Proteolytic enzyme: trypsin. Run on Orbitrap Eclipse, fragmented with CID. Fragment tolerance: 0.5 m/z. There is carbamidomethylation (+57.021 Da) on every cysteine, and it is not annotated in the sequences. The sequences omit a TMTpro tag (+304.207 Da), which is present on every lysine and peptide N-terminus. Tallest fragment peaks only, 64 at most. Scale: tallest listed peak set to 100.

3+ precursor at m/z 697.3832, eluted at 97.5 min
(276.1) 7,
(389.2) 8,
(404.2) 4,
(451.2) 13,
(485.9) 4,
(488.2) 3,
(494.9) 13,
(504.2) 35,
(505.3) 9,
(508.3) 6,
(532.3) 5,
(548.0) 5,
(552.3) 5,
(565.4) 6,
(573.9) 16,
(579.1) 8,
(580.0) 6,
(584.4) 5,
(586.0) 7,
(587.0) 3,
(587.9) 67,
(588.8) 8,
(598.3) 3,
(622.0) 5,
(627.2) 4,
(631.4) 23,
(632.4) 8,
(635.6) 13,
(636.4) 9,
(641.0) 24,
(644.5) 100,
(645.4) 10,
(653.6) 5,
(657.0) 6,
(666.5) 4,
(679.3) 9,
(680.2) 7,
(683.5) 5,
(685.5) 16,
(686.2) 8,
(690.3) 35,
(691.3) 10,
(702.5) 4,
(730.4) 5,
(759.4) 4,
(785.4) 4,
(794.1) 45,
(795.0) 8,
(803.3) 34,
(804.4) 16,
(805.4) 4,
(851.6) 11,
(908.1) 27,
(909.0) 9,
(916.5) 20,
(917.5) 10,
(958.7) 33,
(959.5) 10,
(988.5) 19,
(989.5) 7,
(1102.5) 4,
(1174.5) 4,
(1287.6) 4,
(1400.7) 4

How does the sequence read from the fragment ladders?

The precursor m/z of 697.3832 at charge 3+ translates to a neutral mass of 2089.128 Da.

y series from the C-terminal end, starting value H2O + H+ (19.018):
y2 276.1: +257.1 = a gap that could be A + W, or C(+57.02) + P, or E + Q, or R + T
y3 389.2: +113.1 = L/I
y4 504.2: +115.0 = D
y5 690.3: +186.1 = W
y6 803.3: +113.0 = L/I
y7 916.5: +113.2 = L/I
y8 1102.5: +186.0 = W
From the last y ion to the whole peptide (MH+): 987.6 = a gap, left open

b series | from N-terminus | start H+ (1.007):
b1 404.2: +403.2 = V with the terminal +304.21
b? 532.3: +128.1 = a gap that could be Q, or A + G
b? 631.4: +99.1 = V
b? 702.5: +71.1 = A
b? 759.4: +56.9 = G
b? 988.5: +229.1 = a gap that could be D + N, or Q + T
b? 1174.5: +186.0 = W
b? 1287.6: +113.1 = L/I
b? 1400.7: +113.1 = L/I

These steps get as far as V[gap 128.1]VAG[gap 229.1]WLLWDL[gap 257.1], leaving the gaps open. Mass does not tell L from I, so L stands for either.

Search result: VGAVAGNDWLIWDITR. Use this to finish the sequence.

128.1: GA, 128.059 by calculation
229.1: ND, 229.070 by calculation
257.1: TR, 257.149 by calculation
Calculated mass 2089.128 Da; observed 2089.128 Da.

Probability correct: 0.99
Marked peaks: 644.5 is b10++; 587.9 is b9++; 794.1 is b12++; 504.2 is y4; 690.3 is y5; 803.3 is y6; 958.7 is b15++; 908.1 is b14++; 631.4 is b4; 916.5 is y7; 988.5 is b8; 804.4 is y6 iso1; 494.9 is b8++; 635.6 is b10-H2O++; 851.6 is b13++; 917.5 is y7 iso1; 691.3 is y5 iso1; 505.3 is y4 iso1; 389.2 is y3; 632.4 is b4 iso1; 989.5 is b8 iso1; 276.1 is y2; 552.3 is y8++; 532.3 is b3; 730.4 is y12++; 702.5 is b5; 1174.5 is b9; 1102.5 is y8; 666.5 is y10++; 1287.6 is b10; 1400.7 is b11; 759.4 is b6; 485.9 is b8-H2O++; 404.2 is b1